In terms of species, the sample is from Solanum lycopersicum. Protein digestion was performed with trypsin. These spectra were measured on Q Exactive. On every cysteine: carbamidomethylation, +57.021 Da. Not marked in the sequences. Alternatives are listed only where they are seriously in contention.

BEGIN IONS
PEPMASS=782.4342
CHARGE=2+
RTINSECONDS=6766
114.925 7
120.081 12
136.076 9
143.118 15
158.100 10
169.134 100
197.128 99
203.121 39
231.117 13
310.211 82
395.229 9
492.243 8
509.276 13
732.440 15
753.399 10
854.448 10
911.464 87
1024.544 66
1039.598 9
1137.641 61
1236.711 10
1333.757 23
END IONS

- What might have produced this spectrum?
  MVPVLLGTMLNTFK (0.99)

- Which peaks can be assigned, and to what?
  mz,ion
120.081,F immonium
169.134,int. VP-CO
197.128,int. VP
203.121,a2
231.117,b2
310.211,int. PVL
395.229,y3
492.243,y4-NH3
509.276,y4
753.399,y6
854.448,y7
911.464,y8
1024.544,y9
1137.641,y10
1236.711,y11
1333.757,y12

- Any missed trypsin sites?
  It has none.

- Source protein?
  Geraniol 10-hydroxylase (A0A3Q7F9Y6), residues 450 to 463.

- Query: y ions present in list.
  y3, y4, y6, y7, y8, y9, y10, y11 and y12.